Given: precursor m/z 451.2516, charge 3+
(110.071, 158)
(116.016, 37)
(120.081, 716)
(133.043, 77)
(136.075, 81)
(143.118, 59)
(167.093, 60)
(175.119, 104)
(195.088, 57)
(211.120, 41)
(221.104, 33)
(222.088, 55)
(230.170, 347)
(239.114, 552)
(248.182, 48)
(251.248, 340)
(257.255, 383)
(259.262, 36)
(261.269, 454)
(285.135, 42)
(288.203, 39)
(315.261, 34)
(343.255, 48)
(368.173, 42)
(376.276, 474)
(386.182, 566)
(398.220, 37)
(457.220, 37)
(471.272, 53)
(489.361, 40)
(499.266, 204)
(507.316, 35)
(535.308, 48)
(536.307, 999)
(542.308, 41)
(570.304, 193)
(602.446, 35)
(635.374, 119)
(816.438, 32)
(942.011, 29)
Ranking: {"THFIAFVC(+57.02)K(+229.16)": "99%"}
Calculated mass: 1350.7321 Da | Backbone bonds with an ion: 7 of 8 | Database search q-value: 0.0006 | From protein: ubiquitinyl hydrolase 1 (MGAL_10B076172, A0A8B6BPP0) | Protein's organism: Mytilus galloprovincialis | Measured neutral mass: 1350.733 Da | Stretches of unproven order: T1-H2
Ion assignments: immonium H (110.071), immonium F (120.081), immonium C(cam) (133.043), a2 (211.120), b2-H2O (221.104), whole tag (230.170), b2 (239.114), internal HF (285.135), b3-H2O (368.173), y1 (376.276), b3 (386.182), internal HFI (398.220), a4 (471.272), b4 (499.266), y2 (536.307), a5 (542.308), b5 (570.304), y3 (635.374), b7 (816.438)

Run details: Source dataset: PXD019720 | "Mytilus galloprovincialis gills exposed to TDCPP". Material from Mytilus galloprovincialis was analysed. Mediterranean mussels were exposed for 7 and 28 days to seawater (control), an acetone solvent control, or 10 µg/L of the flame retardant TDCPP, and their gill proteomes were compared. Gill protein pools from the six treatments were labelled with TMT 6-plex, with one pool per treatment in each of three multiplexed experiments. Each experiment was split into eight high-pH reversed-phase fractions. Experimental condition: run type: fraction series; material: gills; mixed conditions: control, solvent control (acetone) and TDCPP 10 µg/L at 7 and 28 days; extract: high pH reversed-phase peptide fraction; fraction: fraction 7. The digesting enzyme was trypsin. Analysis was carried out on LTQ Orbitrap Elite.